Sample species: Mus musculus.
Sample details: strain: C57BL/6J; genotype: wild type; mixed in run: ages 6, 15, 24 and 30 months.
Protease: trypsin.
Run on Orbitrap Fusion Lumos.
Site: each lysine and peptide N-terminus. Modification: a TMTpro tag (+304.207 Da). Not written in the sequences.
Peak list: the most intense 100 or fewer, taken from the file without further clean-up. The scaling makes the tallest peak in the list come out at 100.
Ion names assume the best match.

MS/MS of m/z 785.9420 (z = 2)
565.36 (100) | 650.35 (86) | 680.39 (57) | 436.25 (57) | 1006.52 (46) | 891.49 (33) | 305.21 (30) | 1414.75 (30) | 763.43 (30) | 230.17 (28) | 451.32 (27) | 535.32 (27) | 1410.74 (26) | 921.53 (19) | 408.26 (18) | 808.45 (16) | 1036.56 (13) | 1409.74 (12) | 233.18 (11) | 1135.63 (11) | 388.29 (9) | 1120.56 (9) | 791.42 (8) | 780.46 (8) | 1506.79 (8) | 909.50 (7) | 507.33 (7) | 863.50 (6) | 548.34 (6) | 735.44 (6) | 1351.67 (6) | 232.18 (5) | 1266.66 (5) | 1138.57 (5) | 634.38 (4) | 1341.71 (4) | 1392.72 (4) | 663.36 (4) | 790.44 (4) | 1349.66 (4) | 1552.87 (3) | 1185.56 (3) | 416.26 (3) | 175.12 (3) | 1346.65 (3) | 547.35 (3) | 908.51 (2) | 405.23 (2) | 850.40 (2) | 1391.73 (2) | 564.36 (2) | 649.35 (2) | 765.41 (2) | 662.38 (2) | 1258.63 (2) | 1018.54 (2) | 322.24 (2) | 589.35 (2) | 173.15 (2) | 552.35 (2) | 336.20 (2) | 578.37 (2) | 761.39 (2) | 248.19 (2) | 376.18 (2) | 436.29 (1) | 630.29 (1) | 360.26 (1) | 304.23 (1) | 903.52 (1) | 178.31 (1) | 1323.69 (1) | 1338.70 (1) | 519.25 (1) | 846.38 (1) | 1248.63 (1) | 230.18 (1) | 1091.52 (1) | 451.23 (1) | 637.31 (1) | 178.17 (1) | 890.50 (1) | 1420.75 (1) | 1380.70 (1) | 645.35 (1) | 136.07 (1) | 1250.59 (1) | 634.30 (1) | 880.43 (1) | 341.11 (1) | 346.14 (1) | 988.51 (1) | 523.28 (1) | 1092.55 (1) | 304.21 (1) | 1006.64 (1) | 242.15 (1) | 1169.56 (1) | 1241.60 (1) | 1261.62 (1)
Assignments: 451.32 y1 | 565.36 y2 | 680.39 y3 | 808.45 y4 | 921.53 y5 | 1036.56 y6 | 1135.63 y7 | 436.25 b1 | 535.32 b2 | 650.35 b3 | 763.43 b4 | 891.49 b5 | 1006.52 b6 | 1120.56 b7 | 547.35 y2-18 | 548.34 y2-17 | 662.38 y3-18 | 663.36 y3-17 | 790.44 y4-18 | 791.42 y4-17 | 1018.54 y6-18 | 988.51 b6-18 | 408.26 a1 | 507.33 a2 | 735.44 a4 | 863.50 a5 | 242.15 internal LQ | 305.21 cleaved tag
Leading candidate: MVDLQN(deam)NK
P(correct): 99%
Could also be: nothing close
Formula: C55[13C]14H117N13[15N]4O21S
Calculated monoisotopic mass: 1569.8682 Da
Precursor mass error: +0.8 ppm
Precursor neutral mass: 1569.869 Da
Residues whose order the peaks leave open: none